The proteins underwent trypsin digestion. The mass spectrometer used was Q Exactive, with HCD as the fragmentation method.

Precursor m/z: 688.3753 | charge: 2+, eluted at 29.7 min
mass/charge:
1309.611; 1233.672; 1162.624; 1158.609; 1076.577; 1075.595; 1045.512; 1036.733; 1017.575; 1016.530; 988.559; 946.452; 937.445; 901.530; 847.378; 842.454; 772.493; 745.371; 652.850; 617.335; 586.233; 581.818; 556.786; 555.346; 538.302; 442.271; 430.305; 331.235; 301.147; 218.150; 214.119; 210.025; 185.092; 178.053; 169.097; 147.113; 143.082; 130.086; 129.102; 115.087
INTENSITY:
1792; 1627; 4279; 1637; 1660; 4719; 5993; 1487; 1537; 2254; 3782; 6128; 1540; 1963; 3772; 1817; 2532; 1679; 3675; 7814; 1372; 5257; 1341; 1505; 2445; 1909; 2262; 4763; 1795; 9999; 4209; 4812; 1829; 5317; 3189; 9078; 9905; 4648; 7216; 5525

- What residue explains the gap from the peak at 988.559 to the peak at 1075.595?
  The gap comes to 87.036. The residue that fits is serine (S), residue mass 87.032.

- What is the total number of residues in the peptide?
  It has 14 residues.

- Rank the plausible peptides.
  #1 AAASSSEKDVVLAK (0.99)

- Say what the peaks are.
  y1 at 147.113; y2 at 218.150; y3 at 331.235; y4 at 430.305; y7 at 772.493; y8 at 901.530; y9 at 988.559; y10 at 1075.595; y10++ at 538.302; y11 at 1162.624; y11++ at 581.818; y12 at 1233.672; y12++ at 617.335; y13++ at 652.850; b2 at 143.082; b3 at 214.119; b4 at 301.147; b9 at 847.378; b10 at 946.452; b11 at 1045.512; b12 at 1158.609; y1-H2O at 129.102; y1-NH3 at 130.086; y8-H2O++ at 442.271; a2 at 115.087

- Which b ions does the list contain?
  b2, b3, b4, b9, b10, b11 and b12.

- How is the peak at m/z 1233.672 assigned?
  The annotation at m/z 1233.672 is y12, which stands for the last 12 residues (ASSSEKDVVLAK), charge 1+.